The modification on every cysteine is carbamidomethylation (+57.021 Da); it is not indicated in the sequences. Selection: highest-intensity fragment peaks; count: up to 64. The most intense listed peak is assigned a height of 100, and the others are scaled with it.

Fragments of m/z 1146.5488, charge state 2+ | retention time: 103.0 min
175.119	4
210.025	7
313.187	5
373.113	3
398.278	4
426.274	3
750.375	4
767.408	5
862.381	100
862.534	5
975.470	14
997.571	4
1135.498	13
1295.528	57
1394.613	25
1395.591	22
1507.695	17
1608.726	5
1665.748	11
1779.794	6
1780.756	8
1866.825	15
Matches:
* ALAGLSNGTLVCCLPGSTNACR (prob. 99%)
Formula: C92H158N30O32S3; Calculated mass: 2291.0821 Da; Precursor error: +0.4 ppm; Bonds covered: 11 of 21; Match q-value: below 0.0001; Stretches of unproven order: A1-G4, L10-V11, P15-C21
Identified fragments: y1 at 175.119 | b4 at 313.187 | a5 at 398.278 | b5 at 426.274 | b9-18 at 767.408 | y8 at 862.381 | y9 at 975.470 | b11 at 997.571 | y10 at 1135.498 | y11 at 1295.528 | y13 at 1507.695 | y14 at 1608.726 | y15 at 1665.748 | y16 at 1779.794 | y17 at 1866.825

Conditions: This sample is of Pseudomonas aeruginosa PAO1 origin. Recorded for this sample: strain: PAO1; material: cell lysate; medium: iron-starvation medium. The proteins underwent trypsin digestion. Note that the instrument was Q Exactive.